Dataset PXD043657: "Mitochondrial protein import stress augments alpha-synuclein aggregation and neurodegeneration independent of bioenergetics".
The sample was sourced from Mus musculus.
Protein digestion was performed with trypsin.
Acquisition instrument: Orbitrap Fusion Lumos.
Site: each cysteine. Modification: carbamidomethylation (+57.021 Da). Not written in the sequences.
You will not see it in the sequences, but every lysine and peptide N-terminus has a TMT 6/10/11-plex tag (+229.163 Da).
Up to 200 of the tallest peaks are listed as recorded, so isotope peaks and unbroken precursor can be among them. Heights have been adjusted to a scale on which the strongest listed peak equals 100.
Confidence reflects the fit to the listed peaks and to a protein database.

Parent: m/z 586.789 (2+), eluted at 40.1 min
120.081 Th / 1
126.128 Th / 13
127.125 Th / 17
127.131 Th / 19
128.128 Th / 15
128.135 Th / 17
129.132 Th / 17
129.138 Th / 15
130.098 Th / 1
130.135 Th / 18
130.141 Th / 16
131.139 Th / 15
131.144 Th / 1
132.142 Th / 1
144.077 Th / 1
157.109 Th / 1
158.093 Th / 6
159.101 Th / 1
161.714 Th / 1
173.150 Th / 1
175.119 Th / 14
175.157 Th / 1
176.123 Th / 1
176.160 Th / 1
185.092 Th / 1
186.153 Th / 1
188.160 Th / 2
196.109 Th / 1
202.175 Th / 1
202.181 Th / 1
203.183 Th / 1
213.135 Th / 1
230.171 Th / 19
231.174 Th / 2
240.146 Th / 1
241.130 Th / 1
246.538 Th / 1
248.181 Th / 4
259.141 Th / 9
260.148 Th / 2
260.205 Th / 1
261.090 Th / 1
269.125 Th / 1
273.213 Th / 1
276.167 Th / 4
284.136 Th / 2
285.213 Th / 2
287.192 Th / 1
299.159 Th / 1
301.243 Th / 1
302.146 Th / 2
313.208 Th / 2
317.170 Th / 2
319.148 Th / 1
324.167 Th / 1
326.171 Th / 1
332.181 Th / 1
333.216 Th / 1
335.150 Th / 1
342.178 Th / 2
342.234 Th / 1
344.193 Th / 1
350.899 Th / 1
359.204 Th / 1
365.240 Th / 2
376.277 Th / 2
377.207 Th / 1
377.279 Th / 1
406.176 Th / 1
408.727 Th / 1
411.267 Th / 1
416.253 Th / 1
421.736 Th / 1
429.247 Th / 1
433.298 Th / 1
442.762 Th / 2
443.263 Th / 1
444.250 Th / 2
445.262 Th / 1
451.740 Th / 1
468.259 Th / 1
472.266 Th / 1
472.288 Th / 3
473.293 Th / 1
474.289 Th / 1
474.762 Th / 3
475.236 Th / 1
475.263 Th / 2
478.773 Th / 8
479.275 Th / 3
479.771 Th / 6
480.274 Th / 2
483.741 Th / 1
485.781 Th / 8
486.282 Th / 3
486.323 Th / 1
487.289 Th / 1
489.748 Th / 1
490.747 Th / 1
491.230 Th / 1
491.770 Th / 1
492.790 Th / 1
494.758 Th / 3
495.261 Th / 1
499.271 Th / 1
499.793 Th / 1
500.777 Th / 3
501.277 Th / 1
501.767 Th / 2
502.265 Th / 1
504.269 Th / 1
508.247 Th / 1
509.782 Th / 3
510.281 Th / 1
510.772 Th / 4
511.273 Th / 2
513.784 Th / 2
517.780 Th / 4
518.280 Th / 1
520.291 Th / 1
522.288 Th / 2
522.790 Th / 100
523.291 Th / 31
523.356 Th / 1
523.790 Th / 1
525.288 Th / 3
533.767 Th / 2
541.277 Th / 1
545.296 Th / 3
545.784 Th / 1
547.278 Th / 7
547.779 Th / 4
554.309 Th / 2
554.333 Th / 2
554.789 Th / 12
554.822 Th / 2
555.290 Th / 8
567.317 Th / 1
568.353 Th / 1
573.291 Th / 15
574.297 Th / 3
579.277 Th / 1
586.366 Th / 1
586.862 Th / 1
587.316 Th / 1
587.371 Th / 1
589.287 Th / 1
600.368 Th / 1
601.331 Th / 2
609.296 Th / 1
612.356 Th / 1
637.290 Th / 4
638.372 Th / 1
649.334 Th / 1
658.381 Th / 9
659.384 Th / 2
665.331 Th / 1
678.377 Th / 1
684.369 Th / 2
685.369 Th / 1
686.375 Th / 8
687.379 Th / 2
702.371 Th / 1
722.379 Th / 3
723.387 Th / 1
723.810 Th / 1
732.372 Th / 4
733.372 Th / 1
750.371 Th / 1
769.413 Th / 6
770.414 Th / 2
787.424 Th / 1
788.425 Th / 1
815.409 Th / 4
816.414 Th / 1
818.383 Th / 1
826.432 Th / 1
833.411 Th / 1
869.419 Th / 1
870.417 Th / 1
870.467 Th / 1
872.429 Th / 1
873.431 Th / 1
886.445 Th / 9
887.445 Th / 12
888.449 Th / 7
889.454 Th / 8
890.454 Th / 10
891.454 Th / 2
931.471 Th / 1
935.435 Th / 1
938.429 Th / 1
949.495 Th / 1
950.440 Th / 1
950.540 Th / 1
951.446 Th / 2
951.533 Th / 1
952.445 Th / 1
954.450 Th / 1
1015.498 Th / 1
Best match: M(+15.99)MEIM(+15.99)TR (confidence 75%) / M(+15.99)M(+15.99)EIMTR (confidence 10%) / MM(+15.99)EIM(+15.99)TR (confidence 5%)
Positional isomers that this scan does not fully resolve.
Observed mass: 1171.563 Da
Fragment annotation for the first candidate: 175.119 [y1] | 276.167 [y2] | 665.331 [y5] | 377.207 [b1] | 508.247 [b2] | 637.290 [b3] | 750.371 [b4] | 157.109 [y1-H2O] | 158.093 [y1-NH3] | 259.141 [y2-NH3] | 359.204 [y3-CH4SO] | 406.176 [y3-NH3] | 472.288 [y4-CH4SO] | 518.280 [y4-H2O] | 601.331 [y5-CH4SO] | 324.167 [y5-H2O 2+] | 732.372 [y6-CH4SO] | 444.250 [b2-CH4SO] | 573.291 [b3-CH4SO] | 686.375 [b4-CH4SO] | 833.411 [b5-CH4SO] | 609.296 [a3] | 722.379 [a4] | 554.789 [precursor-CH4SO 2+] | 230.171 [intact tag] | 126.128 [reporter] | 127.125 [reporter] | 127.131 [reporter] | 128.128 [reporter] | 128.135 [reporter] | 129.132 [reporter] | 129.138 [reporter] | 130.135 [reporter] | 130.141 [reporter] | 131.139 [reporter] | 131.144 [reporter] | 132.142 [reporter iso1] | 176.123 [y1 iso1] | 231.174 [intact tag iso1] | 473.293 [y4-CH4SO iso1] | 555.290 [precursor-CH4SO 2+ iso1] | 574.297 [b3-CH4SO iso1] | 687.379 [b4-CH4SO iso1] | 723.387 [a4 iso1] | 733.372 [y6-CH4SO iso1]